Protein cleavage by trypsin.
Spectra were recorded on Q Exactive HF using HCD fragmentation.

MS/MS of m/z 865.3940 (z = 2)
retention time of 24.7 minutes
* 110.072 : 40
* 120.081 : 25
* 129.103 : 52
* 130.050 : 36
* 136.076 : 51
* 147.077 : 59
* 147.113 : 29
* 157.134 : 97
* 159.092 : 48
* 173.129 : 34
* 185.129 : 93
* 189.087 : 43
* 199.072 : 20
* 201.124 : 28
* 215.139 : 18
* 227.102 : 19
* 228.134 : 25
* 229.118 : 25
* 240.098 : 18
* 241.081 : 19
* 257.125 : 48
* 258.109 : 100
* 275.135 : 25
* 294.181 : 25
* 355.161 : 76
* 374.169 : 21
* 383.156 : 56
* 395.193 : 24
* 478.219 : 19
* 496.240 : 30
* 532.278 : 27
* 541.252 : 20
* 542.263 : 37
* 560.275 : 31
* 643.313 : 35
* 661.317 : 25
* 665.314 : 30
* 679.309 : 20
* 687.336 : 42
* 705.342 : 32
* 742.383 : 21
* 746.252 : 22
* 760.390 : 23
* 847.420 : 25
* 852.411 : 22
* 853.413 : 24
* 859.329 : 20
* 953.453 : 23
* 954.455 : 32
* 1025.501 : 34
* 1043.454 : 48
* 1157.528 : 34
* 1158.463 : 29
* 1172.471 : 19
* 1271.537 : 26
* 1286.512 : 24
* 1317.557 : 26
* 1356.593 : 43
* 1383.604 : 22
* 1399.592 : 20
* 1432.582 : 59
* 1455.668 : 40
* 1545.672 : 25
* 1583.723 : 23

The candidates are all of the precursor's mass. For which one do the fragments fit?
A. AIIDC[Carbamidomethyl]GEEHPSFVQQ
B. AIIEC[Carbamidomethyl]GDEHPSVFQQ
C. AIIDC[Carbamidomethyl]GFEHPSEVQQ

Answer: C

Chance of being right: 99%
Annotation:
110.072  imm. H
120.081  imm. F
130.050  y1-NH3
147.077  y1
157.134  a2
185.129  b2
257.125  y2-H2O
258.109  y2-NH3
275.135  y2
687.336  y6
1043.454  b9
1157.528  y10
1317.557  y11
1356.593  b12
1432.582  y12
1455.668  b13
1545.672  y13
1583.723  b14